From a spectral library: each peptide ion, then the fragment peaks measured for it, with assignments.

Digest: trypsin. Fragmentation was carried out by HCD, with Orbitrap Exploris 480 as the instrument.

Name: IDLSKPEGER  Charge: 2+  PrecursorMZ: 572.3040
```text
* 1030.51=0.111 y9
* 1017.51=0.025
* 934.41=0.026
* 916.39=0.025
* 915.49=0.137 y8
* 913.38=0.020
* 912.38=0.018
* 802.40=0.364 y7
* 784.39=0.020 y7-H2O
* 715.37=0.158 y6
* 702.34=0.020
* 587.28=1.000 y5
* 570.25=0.035 y5-NH3
* 569.27=0.021 y5-H2O
* 563.30=0.027 p-H2O^2
* 562.75=0.022
* 557.29=0.038
* 555.33=0.022
* 527.24=0.036
* 515.76=0.215 y9^2
* 490.22=0.023 y4
* 458.25=0.136 y8^2
* 446.26=0.048
* 429.24=0.032 b4
* 411.22=0.024 b4-H2O
* 401.71=0.054 y7^2
* 372.17=0.049
* 361.18=0.094 y3
* 358.19=0.065 y6^2
* 347.23=0.029
* 342.20=0.051 b3
* 333.18=0.083
* 329.22=0.018 internal LSK
* 328.22=0.020
* 328.20=0.017
* 316.15=0.038 internal DLS
* 310.21=0.016
* 298.14=0.017 internal DLS-H2O
* 294.18=0.018
* 294.14=0.016 y5^2
* 258.14=0.028
* 240.13=0.019
* 229.12=0.244 b2
* 228.13=0.016
* 216.13=0.204 internal SK
* 209.10=0.166
* 204.13=0.025
* 201.12=0.159 a2
* 198.12=0.041 internal SK-H2O
* 192.08=0.047
* 187.07=0.018 internal EG
* 183.11=0.028
* 181.11=0.044
* 175.12=0.154 y1
* 166.06=0.034
* 158.09=0.018 y1-NH3
* 157.13=0.021
* 147.11=0.119
* 136.08=0.026
* 130.09=0.062
* 129.10=0.539
* 120.08=0.058
* 112.09=0.016 imm R-NH3
* 110.07=0.105
```
Est. probability: 0.99